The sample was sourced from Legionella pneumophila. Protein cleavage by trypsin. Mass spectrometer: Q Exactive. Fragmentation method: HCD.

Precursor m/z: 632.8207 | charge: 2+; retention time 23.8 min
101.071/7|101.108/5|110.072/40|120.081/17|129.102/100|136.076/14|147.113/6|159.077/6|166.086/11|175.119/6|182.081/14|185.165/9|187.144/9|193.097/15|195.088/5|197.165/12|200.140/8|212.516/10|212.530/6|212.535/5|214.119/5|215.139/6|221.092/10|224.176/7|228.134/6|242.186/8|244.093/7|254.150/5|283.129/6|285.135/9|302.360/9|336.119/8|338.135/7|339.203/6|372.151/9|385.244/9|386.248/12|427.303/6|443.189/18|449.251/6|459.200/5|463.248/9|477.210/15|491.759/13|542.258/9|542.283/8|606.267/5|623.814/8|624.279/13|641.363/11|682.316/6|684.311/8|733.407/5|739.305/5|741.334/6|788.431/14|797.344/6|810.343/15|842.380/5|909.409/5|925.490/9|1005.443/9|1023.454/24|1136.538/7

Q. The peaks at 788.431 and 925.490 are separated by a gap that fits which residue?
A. Difference 137.059, in line with histidine (H) (residue mass 137.059).

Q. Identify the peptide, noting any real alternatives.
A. KINVADFHGTY 99%

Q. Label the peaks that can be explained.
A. 101.108 is a1; 110.072 is Imm-H; 120.081 is Imm-F; 136.076 is Imm-Y; 159.077 is int. GT; 182.081 is y1; 195.088 is int. HG; 200.140 is int. IN-CO; 214.119 is int. NV; 224.176 is b2-H2O; 228.134 is int. IN; 242.186 is b2; 283.129 is y2; 285.135 is int. FH; 339.203 is b3-NH3; 459.200 is y4-H2O; 463.248 is b8++; 477.210 is y4; 491.759 is b9++; 542.283 is b10++; 606.267 is y5-H2O; 623.814 is p-H2O++; 624.279 is y5; 641.363 is b6; 739.305 is y6; 788.431 is b7; 810.343 is y7; 909.409 is y8; 925.490 is b8; 1005.443 is y9-H2O; 1023.454 is y9; 1136.538 is y10

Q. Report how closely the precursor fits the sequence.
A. Calculation gives m/z 632.8197, hence an error of +1.6 ppm.

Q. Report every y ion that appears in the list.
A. y1, y2, y4, y5, y6, y7, y8, y9 and y10.

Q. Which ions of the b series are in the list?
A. b2, b6, b7, b8, b9 and b10.